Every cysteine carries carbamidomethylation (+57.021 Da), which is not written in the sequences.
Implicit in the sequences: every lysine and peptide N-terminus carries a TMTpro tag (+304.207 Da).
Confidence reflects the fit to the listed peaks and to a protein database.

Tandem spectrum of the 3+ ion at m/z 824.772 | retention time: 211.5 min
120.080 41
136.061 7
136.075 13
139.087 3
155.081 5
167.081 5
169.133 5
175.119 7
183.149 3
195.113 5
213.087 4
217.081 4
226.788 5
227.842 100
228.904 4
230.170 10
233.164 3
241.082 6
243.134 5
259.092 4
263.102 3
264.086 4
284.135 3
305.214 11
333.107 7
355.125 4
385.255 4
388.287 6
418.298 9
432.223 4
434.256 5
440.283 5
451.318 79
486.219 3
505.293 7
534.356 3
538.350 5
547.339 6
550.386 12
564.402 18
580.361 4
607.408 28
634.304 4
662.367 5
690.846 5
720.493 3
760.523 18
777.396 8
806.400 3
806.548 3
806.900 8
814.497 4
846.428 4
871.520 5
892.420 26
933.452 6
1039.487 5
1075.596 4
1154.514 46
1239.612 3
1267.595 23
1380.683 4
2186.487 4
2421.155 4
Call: LEDDDFDLIEENLGVK (confidence 99%)
PTMs: only the fixed ones
Matched intensity: 50%
Bond coverage: 13 of 15
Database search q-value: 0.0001
From protein: Transcription elongation factor SPT6 (SUPT6H, Q7KZ85)
Residues: 96-111
Neutral mass: 2471.294 Da
Peak identities: 120.080 immonium F, 241.082 internal-EE-H2O, 243.134 internal-IE, 259.092 internal-EE, 263.102 internal-DF, 305.214 tag ion, 418.298 b1, 451.318 y1, 486.219 internal-IEEN, 547.339 b2, 550.386 y2, 607.408 y3, 662.367 b3, 720.493 y4, 777.396 b4, 892.420 b5, 1039.487 b6, 1075.596 y7-NH3, 1154.514 b7, 1267.595 b8, 1380.683 b9

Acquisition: Sample source (organism): Homo sapiens. Sample conditions: method: TMTpro 18-plex, Orbitrap HCD MS2. Digestion protease: trypsin. Fragmentation type: HCD.